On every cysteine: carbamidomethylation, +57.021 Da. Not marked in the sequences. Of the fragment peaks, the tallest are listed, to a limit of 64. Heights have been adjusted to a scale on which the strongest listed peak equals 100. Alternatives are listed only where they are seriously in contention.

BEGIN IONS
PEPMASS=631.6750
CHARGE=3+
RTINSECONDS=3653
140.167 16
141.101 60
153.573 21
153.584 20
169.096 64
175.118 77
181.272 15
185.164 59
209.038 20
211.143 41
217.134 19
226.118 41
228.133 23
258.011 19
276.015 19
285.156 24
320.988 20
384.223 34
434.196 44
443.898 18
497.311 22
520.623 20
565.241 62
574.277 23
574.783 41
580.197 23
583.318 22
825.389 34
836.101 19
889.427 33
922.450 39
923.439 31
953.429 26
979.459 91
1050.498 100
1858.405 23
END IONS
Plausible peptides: no peptide assigned
Precursor neutral mass: 1892.003 Da
Part of the spectrum fits: IPAGPFLMGSDR (2+, m/z 630.82): 175.118 [y1], 211.143 [b2], 434.196 [y4], 565.241 [y5], 825.389 [y7], 922.450 [y8], 1050.498 [y10]

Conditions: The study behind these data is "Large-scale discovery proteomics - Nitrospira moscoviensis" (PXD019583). The sample material stems from Nitrospira moscoviensis. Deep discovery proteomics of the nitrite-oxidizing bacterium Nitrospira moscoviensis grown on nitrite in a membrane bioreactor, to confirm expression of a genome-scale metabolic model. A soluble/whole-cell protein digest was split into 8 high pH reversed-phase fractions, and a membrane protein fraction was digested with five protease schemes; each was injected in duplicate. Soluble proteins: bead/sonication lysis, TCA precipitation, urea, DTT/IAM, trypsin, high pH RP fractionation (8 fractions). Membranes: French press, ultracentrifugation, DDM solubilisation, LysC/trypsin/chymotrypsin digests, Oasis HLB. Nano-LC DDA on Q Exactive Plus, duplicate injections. Recorded for this sample: run type: fraction series; strain: M-1; genome: NZ_CP011801.1; material: cells; medium: NOB mineral salts medium with nitrite; setting: membrane bioreactor, steady state; extract: soluble protein fraction, high pH reversed-phase fractionated; fraction: high pH fraction 7. Peptides were generated by digestion with trypsin.